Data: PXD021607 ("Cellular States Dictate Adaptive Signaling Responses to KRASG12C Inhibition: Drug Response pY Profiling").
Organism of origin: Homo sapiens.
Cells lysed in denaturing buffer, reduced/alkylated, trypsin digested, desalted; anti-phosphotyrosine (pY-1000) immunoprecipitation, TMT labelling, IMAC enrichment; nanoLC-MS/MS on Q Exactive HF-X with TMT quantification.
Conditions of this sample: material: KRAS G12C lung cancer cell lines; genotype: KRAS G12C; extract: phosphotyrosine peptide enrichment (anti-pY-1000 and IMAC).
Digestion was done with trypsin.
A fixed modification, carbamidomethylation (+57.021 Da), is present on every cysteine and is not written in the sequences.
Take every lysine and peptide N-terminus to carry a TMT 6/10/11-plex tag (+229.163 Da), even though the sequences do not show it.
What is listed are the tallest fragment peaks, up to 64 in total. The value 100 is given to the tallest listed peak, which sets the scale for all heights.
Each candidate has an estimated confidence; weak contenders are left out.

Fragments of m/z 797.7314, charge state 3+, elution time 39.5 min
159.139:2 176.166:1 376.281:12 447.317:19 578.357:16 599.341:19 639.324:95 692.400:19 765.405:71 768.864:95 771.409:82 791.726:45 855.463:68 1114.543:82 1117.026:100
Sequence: GQKY[+79.9663]FDSGDYNMAK [good, 90%]
PTMs: phosphorylation on Y4 | Chemical formula: C95[13C]12H163N21[15N]3O33PS | Calculated monoisotopic mass: 2390.1586 Da | Error: +5.7 ppm | Bonds covered: 6 of 13 | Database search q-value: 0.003 | Residues the ladder does not order: G1-D6, S7-D9
Annotation:
376.281  y1
447.317  y2
578.357  y3
639.324  b6^2+
692.400  y4
768.864  b9^2+
791.726  p-H2O^3+
855.463  y5
1114.543  y8